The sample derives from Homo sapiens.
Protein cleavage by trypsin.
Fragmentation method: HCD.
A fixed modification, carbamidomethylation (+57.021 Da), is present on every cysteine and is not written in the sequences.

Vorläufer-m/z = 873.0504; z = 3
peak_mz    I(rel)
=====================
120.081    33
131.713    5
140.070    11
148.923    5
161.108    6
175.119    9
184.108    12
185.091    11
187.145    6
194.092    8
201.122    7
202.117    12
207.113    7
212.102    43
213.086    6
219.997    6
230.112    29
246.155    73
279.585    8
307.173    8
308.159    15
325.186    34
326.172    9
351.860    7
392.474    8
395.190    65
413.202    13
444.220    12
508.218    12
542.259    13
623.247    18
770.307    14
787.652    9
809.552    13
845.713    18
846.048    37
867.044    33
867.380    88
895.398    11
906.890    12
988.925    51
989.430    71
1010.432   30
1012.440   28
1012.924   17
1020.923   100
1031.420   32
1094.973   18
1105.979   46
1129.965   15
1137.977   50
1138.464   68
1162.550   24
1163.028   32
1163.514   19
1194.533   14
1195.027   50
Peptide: QTISFPPRDEWNDFNFDM(ox)DAR (highly likely)
Mods: oxidation on M18
Calculated monoisotopic mass: 2616.1340 Da
Mass error: -1.7 ppm
Matched intensity: 57%
Bond coverage: 9 of 20
Source protein: Tumor protein 63 (TP63, Q9H3D4)
Precursor neutral mass: 2616.129 Da
Stretches of unproven order: Q1-T2, S4-F5, P6-D13, F14-N15, M18-D19
Ions assigned:
mz,ion
175.119,y1 +R
246.155,y2 +A
508.218,y4 +M(ox)D
623.247,y5 +D
770.307,y6 +F
1031.420,y8 +FN
1020.923,y16^2
1137.977,y18^2 +SF
1194.533,y19^2 +I
230.112,b2 +QT
444.220,y4-CH4SO
988.925,y16-CH4SO^2
1105.979,y18-CH4SO^2
212.102,b2-H2O
213.086,b2-NH3
325.186,b3-H2O
326.172,b3-NH3
413.202,b4-NH3
989.430,b16-NH3^2
202.117,a2
867.044,precursor-H2O^3
867.380,precursor-NH3^3
201.122,internal-IS
120.081,imm. F